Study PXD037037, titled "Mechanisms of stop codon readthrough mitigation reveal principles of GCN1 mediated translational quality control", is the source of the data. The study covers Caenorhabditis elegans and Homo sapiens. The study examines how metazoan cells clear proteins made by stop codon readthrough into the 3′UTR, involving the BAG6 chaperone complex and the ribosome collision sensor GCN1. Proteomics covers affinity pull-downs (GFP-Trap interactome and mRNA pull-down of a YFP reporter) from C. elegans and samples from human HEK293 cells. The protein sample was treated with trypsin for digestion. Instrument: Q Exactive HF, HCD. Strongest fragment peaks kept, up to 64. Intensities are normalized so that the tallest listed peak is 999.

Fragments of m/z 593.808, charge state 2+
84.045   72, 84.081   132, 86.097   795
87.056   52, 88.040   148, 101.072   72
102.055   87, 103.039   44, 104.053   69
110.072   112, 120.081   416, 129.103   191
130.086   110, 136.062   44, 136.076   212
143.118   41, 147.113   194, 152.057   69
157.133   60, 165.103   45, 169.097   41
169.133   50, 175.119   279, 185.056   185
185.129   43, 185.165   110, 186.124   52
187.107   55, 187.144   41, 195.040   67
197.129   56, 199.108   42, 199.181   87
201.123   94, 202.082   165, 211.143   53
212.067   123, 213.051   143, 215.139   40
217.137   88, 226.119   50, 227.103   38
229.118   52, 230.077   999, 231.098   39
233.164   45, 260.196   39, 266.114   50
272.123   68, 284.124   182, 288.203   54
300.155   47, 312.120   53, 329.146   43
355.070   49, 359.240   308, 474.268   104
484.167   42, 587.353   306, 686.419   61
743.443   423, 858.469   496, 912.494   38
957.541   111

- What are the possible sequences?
  DNVDGVLDAIR 99%

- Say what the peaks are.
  {"230.077": "b2", "86.097": "immonium L/I", "858.469": "y8", "743.443": "y7", "359.240": "y3", "587.353": "y5", "175.119": "y1", "202.082": "a2", "88.040": "a1", "213.051": "b2-NH3", "212.067": "b2-H2O", "957.541": "y9", "474.268": "y4", "201.123": "LD-CO internal", "272.123": "VDG internal", "686.419": "y6", "157.133": "AI-CO internal", "288.203": "y2", "312.120": "b3-NH3", "87.056": "immonium N", "229.118": "LD internal", "300.155": "LDA internal", "185.129": "AI internal", "329.146": "b3", "484.167": "b5-NH3"}

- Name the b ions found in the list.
  b2 and b3.